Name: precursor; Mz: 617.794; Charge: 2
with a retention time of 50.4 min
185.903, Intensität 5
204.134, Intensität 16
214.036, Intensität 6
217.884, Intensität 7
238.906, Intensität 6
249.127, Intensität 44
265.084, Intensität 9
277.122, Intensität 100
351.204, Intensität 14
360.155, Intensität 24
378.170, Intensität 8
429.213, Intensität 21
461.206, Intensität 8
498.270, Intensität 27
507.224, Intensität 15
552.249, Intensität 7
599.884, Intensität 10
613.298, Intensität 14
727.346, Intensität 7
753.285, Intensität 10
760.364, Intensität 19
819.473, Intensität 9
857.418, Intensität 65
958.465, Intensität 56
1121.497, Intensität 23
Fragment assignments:
* 204.134 = y(2) +GK
* 351.204 = y(3) +F
* 498.270 = y(4) +F
* 613.298 = y(5) +D
* 760.364 = y(6) +F
* 857.418 = y(7) +P
* 429.213 = y(7)^2
* 958.465 = y(8) +T
* 1121.497 = y(9) +M[Dioxidation]
* 277.122 = b(2) +IM[Dioxidation]
* 378.170 = b(3) +T
* 552.249 = y(9)-H2O^2
* 360.155 = b(3)-H2O
* 249.127 = a(2)
* 265.084 = int M[Dioxidation]T
* 461.206 = int TPFD
* 507.224 = int PFDF
Proposed peptide: IM[Dioxidation]TPFDFFGK, probability 0.90
Mods: dioxidation on M2 | Chemical formula: C59H83N11O16S | Theoretical neutral mass: 1233.5740 Da | Intensity explained: 89% | From protein: Serine protease (CT1447, Q8KCH4) | Location: 94-103 | Measured neutral mass: 1233.573 Da

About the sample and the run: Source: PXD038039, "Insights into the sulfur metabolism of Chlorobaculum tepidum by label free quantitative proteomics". The sample analysed here came from Chlorobaculum tepidum TLS. Experimental condition: material: extracellular sulfur globules; time: 20 hours post incubation. The enzyme used for digestion was trypsin. Method used for fragmentation: HCD.